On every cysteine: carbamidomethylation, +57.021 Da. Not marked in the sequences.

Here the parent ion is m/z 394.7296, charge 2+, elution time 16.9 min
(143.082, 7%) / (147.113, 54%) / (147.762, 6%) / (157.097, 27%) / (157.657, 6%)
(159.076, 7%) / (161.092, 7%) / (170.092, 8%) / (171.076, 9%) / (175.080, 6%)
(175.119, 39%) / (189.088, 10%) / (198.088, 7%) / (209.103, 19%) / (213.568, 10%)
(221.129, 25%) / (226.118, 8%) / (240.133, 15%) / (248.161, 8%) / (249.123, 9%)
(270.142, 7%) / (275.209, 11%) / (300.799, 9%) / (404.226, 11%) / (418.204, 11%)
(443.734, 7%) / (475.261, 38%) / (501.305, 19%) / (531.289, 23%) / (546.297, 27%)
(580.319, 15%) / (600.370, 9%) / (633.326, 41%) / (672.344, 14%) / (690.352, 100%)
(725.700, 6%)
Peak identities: 147.113 [y1 +K], 275.209 [y2 +K], 501.305 [y4 +PE], 600.370 [y5 +V], 189.088 [b2 +ST], 171.076 [b2-H2O], 270.142 [b3-H2O], 161.092 [a2]
Suggested sequence: STVPEKK
Assignment confidence: fairly confident
Modifications: none
Elemental formula: C34H61N9O12
Matched intensity: 20%
Organism: Rattus norvegicus

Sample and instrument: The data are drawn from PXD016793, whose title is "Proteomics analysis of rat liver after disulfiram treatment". The sample material stems from Rattus norvegicus. Enzyme used for proteolysis: trypsin. MS instrument: Q Exactive | fragmentation: HCD.